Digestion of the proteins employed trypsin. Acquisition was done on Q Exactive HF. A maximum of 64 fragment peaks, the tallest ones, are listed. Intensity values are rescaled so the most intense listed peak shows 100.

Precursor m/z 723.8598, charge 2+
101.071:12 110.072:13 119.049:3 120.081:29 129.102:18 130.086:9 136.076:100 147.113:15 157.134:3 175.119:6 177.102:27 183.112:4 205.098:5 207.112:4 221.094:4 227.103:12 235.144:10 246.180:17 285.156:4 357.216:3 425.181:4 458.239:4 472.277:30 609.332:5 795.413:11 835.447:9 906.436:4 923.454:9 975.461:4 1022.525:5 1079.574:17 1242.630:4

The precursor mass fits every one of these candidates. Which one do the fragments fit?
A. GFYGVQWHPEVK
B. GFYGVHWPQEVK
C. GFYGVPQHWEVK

Candidate A. Ion matches (b and y): 11 for A, 7 for B and 7 for C.

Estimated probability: 99%
Fragment assignments: 147.113 y1 +K, 246.180 y2 +V, 472.277 y4 +PE, 609.332 y5 +H, 795.413 y6 +W, 1022.525 y8 +VQ, 1079.574 y9 +G, 1242.630 y10 +Y, 205.098 b2 +GF, 425.181 b4 +YG, 975.461 b8, 129.102 y1-H2O, 130.086 y1-NH3, 357.216 y3-H2O, 906.436 y7-NH3, 177.102 a2, 221.094 internal YG, 227.103 internal PE, 285.156 internal GVQ, 101.071 imm. Q, 110.072 imm. H, 120.081 imm. F, 136.076 imm. Y